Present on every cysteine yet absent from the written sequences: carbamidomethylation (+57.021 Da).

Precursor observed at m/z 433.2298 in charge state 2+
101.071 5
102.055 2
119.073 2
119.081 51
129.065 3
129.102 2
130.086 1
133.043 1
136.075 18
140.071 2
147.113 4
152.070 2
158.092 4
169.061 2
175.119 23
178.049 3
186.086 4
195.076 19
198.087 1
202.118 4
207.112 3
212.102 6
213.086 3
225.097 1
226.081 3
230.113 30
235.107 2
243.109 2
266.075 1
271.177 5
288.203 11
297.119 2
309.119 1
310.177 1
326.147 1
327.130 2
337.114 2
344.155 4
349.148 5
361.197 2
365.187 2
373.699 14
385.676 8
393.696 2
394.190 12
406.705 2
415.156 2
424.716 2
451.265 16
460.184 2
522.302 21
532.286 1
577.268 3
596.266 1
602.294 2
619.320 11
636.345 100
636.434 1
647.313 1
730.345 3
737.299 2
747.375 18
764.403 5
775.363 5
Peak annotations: 636.345: y(5), 230.113: b(2), 175.119: y(1), 522.302: y(4), 747.375: y(6)-17, 136.075: immonium Y, 451.265: y(3), 288.203: y(2), 619.320: y(5)-17, 212.102: b(2)-18, 349.148: internal NAY, 101.071: immonium Q, 764.403: y(6), 271.177: y(2)-17, 158.092: y(1)-17, 186.086: internal NA, 202.118: a(2), 344.155: b(3), 213.086: b(2)-17, 207.112: internal AY-28, 235.107: internal AY, 424.716: precursor-17^2, 327.130: b(3)-17, 243.109: internal QN, 326.147: b(3)-18
Interpretation: TQNAYIR
Match confidence: almost certain
Calculated mass: 864.4454 Da
Intensity explained: 64%
Bonds covered: 6 of 6
Precursor neutral mass: 864.445 Da
Residues whose order the peaks leave open: none

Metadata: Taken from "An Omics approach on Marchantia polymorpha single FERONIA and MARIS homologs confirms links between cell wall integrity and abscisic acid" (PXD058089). The sample comes from Marchantia polymorpha. Sample details: run type: fraction series; material: thallus with rhizoids; pooled conditions: Tak-1, Tak-2, Mpfer-1, Mpmri-1; extract: strong cation exchange fractionation; fraction: SCX fraction 7. Cleaved with trypsin. Fragmentation was carried out by HCD, with Q Exactive Plus as the instrument.